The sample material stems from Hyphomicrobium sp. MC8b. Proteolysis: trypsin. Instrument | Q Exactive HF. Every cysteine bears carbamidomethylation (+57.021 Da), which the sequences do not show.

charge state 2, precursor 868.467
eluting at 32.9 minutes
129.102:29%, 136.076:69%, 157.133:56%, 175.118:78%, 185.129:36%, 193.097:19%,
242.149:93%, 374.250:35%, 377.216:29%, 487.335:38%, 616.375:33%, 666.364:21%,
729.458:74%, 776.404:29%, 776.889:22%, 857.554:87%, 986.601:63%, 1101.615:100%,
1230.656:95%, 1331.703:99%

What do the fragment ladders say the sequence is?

Given a precursor m/z of 868.467 and a charge of 2+, the neutral mass equals 1734.919 Da.

y ladder as read from the C-terminus, with water plus a proton (19.018) as the base:
y1 175.118: +156.100 = R
y3 374.250: +199.132 = maybe A + K; order not shown
y4 487.335: +113.085 = L/I
y5 616.375: +129.040 = E
y6 729.458: +113.083 = L/I
y7 857.554: +128.096 = K
y8 986.601: +129.047 = E
y9 1101.615: +115.014 = D
y10 1230.656: +129.041 = E
y11 1331.703: +101.047 = T
Remaining mass between the last y ion and MH+: 404.22 = unidentified residues

With a proton (1.007) as the starting point, the b ladder from the N-terminus reads:
b2 185.129: +184.122 = maybe A + L/I; order not shown
b3 242.149: +57.020 = G

Across the two ladders, b 242.149 to the complement of y 1331.703: 163.08 = Y

Reading, N- to C-terminus: [184.122]GYTEDEKLEL[199.132]R (unresolved stretches are given as masses). Leu and Ile weigh the same, so both are written L.

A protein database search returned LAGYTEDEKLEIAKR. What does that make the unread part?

Gap 184.122 -> LA (184.121)
Gap 199.132 -> AK (199.132)
Peptide mass: 1734.915 Da (calculated).

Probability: 99%
Peak labels: 1101.615 = y9; 1331.703 = y11; 1230.656 = y10; 242.149 = b3; 857.554 = y7; 175.118 = y1; 729.458 = y6; 136.076 = Imm-Y; 986.601 = y8; 157.133 = a2; 487.335 = y4; 185.129 = b2; 374.250 = y3; 616.375 = y5; 776.404 = y13++; 666.364 = y11++